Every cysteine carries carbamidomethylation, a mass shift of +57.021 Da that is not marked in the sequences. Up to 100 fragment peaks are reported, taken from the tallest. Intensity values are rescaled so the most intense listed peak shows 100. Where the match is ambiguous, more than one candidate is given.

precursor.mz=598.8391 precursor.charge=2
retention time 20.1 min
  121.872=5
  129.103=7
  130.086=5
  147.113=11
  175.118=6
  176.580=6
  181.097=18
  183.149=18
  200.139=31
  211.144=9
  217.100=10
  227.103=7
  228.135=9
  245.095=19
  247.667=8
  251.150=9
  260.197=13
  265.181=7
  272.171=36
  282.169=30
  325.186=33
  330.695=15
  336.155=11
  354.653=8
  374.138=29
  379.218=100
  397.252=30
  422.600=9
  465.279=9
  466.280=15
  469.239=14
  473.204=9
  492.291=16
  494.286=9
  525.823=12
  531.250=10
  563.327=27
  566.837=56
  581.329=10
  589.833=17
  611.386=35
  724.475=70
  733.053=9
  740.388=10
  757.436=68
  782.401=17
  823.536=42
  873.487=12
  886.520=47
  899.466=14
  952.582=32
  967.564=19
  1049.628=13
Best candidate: M[Oxidation]PEVITIHLK (very high)
Share of listed intensity explained: 43%
Taxon: Homo sapiens
Precursor neutral mass: 1195.664 Da
Residues whose order the peaks leave open: T6-I7
Annotated peaks: 129.103 y1-H2O+; 130.086 y1-NH3+; 147.113 y1+; 181.097 b2-CH4SO+; 217.100 a2+; 245.095 b2+; 260.197 y2+; 374.138 b3+; 397.252 y3+; 465.279 int. ITIH; 469.239 b8++; 473.204 b4+; 566.837 precursor-CH4SO++; 589.833 precursor-H2O++; 611.386 y5+; 724.475 y6+; 782.401 b7-H2O+; 823.536 y7+; 873.487 b8-CH4SO+; 952.582 y8+; 1049.628 y9+

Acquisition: Sample from Homo sapiens. Sample conditions: run type: fraction series; strain: HEK293; material: cells; fraction: 19. The protease here was trypsin. The spectra were recorded with HCD fragmentation.